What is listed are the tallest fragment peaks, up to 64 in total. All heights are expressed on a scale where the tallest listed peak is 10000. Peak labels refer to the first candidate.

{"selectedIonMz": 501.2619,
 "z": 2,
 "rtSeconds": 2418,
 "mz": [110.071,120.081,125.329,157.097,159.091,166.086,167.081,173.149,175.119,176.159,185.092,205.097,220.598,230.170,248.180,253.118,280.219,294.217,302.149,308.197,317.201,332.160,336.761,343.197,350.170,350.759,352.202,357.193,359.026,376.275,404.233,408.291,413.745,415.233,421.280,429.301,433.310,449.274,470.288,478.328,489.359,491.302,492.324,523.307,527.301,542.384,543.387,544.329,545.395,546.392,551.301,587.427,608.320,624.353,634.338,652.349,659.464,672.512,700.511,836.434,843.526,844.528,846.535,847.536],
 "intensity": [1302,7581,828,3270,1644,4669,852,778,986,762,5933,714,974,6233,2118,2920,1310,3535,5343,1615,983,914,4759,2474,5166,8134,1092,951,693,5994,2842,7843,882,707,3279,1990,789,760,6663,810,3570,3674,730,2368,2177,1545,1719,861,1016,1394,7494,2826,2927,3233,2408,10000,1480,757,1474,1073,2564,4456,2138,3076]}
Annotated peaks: [(120.081, "immonium F"), (166.086, "y1"), (230.170, "intact tag"), (253.118, "y2"), (317.201, "b1"), (332.160, "y3-H2O"), (350.170, "y3"), (404.233, "b2"), (523.307, "a3"), (551.301, "b3"), (624.353, "a4"), (634.338, "b4-H2O"), (652.349, "b4"), (836.434, "b6")]
Best hit: [TMT6plex]-SSFTPSF (prob. 99%)
Modified residues: a TMT 6/10/11-plex tag on the N-terminus; Molecular formula: C44[13C]4H69N8[15N]O14; Calculated mass: 1000.5069 Da; Precursor mass error: +2.4 ppm; Share of listed intensity explained: 33%; Cleavages seen: 6 of 6; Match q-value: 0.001; From protein: Efflux RND transporter periplasmic adaptor subunit (DQK91_15645, A0A6P1ZHR5); Protein positions: 248-254; Peptide ends: one end was not made by the enzyme

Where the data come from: The sample is from Oceanidesulfovibrio marinus. Recorded for this sample: run type: fraction series; strain: CS1; material: cells. The peptides come from proteins digested with trypsin. The instrument was Q Exactive Plus, and the fragmentation method was HCD.